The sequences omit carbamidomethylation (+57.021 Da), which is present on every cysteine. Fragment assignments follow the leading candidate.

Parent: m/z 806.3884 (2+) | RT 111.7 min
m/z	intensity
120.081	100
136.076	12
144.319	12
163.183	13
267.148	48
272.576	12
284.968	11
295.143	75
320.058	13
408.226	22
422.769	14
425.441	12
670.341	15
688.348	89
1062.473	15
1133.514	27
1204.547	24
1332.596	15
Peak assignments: 120.081 immonium F; 267.148 a2; 295.143 b2; 408.226 b3; 670.341 y6-H2O; 688.348 y6; 1062.473 y9; 1133.514 y10; 1204.547 y11
Sequences that fit:
1) FFLAACDVPSLEDK (0.90)
PTMs: only the fixed ones | Calculated mass: 1610.7650 Da | Matched intensity: 78% | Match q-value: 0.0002 | Source protein: IQ motif containing GTPase activating protein 1 (IQGAP1, A0A671W2W0) | Residues: 1343-1356 | Organism: Sparus aurata | Order not fixed by the main ion series: C6-V8, P9-K14

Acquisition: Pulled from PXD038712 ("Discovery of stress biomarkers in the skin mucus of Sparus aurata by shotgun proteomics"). Source species: Sparus aurata. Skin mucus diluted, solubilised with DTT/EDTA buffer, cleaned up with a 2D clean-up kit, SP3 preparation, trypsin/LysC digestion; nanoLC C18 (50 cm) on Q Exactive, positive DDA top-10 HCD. Sample conditions: material: skin mucus; treatment: hypoxia. Proteins were cut into peptides with trypsin. The experiment used Q Exactive as its mass spectrometer.